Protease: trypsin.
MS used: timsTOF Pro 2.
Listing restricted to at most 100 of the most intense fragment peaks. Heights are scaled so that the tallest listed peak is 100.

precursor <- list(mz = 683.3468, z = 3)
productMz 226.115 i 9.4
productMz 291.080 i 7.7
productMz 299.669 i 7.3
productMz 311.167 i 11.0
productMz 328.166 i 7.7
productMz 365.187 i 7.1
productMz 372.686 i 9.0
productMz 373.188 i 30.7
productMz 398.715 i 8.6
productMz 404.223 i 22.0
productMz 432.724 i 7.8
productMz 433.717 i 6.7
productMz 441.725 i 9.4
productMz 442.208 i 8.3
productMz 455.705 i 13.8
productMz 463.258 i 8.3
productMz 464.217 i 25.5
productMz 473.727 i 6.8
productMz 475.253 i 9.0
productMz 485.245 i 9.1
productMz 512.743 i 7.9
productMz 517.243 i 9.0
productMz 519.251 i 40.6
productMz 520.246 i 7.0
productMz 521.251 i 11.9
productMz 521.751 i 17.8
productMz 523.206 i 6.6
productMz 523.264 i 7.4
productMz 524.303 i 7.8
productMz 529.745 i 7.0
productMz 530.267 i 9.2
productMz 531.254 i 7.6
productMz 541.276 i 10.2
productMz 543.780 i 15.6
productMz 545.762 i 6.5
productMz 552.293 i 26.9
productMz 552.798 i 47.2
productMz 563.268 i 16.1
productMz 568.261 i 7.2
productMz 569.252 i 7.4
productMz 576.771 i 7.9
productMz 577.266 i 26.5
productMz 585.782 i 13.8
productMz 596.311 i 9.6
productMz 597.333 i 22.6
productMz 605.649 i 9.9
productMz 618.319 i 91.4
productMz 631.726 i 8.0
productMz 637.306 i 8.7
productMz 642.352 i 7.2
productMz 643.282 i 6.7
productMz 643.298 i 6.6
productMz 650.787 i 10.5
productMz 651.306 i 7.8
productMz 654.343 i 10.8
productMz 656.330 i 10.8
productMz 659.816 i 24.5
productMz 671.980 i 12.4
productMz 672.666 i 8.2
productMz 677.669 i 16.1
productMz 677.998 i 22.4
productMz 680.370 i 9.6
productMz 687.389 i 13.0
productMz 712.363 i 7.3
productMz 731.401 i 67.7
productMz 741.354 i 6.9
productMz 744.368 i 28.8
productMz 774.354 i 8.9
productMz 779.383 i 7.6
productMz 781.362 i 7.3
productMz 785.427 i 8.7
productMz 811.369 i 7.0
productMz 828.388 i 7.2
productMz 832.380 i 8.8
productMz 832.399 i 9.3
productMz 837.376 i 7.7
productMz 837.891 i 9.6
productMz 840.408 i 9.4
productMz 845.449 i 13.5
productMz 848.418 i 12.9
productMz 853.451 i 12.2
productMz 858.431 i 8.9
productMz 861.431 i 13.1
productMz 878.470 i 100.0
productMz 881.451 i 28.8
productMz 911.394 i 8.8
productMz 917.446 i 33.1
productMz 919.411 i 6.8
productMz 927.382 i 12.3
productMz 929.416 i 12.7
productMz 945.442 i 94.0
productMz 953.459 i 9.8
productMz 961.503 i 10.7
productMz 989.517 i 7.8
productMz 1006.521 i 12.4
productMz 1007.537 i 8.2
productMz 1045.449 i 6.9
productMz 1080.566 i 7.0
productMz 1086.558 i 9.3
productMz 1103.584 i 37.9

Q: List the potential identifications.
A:
1) RPTELM(+15.99)SNPQFIVDGATR (almost certain, 99%)

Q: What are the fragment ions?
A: y4 at 404.223 | y5 at 519.251 | y6 at 618.319 | y7 at 731.401 | y8 at 878.470 | y9 at 1006.521 | y10 at 1103.584 | y10^2+ at 552.293 | b5 at 597.333 | b6 at 744.368 | b6^2+ at 372.686 | b8 at 945.442 | b9^2+ at 521.751 | b10^2+ at 585.782 | y10-NH3 at 1086.558 | y10-NH3^2+ at 543.780 | b6-CH4SO at 680.370 | b8-H2O^2+ at 464.217 | b9-H2O^2+ at 512.743 | b10-H2O^2+ at 576.771 | b10-NH3^2+ at 577.266 | a8 at 917.446 | prec-NH3^3+ at 677.669 | internal-PQF at 373.188 | internal-FIVD at 475.253 | prec-NH3^3+ M+1 at 677.998

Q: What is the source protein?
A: Calpain-1 catalytic subunit (Capn1, O35350), residues 87 to 104.

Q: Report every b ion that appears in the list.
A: b5, b6, b8, b9 and b10.